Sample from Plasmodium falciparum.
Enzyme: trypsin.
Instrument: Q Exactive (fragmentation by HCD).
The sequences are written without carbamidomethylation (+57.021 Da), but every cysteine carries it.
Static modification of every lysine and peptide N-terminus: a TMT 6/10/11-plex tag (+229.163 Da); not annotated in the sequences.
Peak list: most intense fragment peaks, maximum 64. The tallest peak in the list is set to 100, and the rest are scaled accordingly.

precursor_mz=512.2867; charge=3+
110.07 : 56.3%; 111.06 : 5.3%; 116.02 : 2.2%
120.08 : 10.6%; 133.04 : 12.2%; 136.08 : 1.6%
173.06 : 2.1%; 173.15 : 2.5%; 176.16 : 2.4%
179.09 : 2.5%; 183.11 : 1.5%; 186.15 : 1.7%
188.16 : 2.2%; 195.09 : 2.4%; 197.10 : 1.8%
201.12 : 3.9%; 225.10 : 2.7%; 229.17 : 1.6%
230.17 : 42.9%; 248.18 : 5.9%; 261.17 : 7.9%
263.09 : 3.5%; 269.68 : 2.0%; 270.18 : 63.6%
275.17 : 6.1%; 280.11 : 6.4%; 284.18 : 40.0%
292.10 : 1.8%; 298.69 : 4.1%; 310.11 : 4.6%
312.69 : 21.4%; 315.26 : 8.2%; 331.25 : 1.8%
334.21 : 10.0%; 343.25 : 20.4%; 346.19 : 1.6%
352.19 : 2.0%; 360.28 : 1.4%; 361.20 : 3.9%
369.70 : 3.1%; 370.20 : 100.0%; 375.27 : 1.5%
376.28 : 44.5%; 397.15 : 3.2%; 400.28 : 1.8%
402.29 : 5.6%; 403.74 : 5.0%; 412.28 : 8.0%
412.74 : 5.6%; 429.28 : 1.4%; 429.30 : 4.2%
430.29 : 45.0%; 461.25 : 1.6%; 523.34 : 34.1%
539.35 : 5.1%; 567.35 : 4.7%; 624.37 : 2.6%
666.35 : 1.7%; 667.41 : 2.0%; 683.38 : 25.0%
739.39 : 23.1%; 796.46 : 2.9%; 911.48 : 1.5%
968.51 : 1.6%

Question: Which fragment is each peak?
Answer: [(376.28, "y1 +K"), (523.34, "y2 +F"), (683.38, "y3 +C"), (796.46, "y4 +I"), (911.48, "y5 +D"), (968.51, "y6 +G"), (343.25, "b1 +L"), (430.29, "b2 +S"), (567.35, "b3 +H"), (284.18, "b3 2+"), (624.37, "b4 +G"), (312.69, "b4 2+"), (739.39, "b5 +D"), (370.20, "b5 2+"), (666.35, "y3-NH3"), (412.28, "b2-H2O"), (275.17, "b3-H2O 2+"), (361.20, "b5-H2O 2+"), (315.26, "a1"), (402.29, "a2"), (539.35, "a3"), (173.06, "internal GD"), (195.09, "internal HG"), (197.10, "internal SH-CO"), (225.10, "internal SH"), (310.11, "internal HGD"), (397.15, "internal SHGD"), (110.07, "imm. H"), (120.08, "imm. F"), (133.04, "imm. C(cam)"), (230.17, "cleaved tag")]

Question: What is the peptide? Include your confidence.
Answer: LSHGDICFK
Certainty: firm, 99%

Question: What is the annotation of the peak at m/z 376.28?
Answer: The peak at m/z 376.28 comes from y1, that is, the last residue (K), charge 1+.

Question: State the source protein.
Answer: Thioredoxin-like mero protein (PF3D7_1104400, Q8IIV8), residues 283 to 291.

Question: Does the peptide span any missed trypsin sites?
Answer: The peptide contains none.

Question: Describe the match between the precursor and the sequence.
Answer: Calculated m/z: 512.2866; error: +0.2 ppm.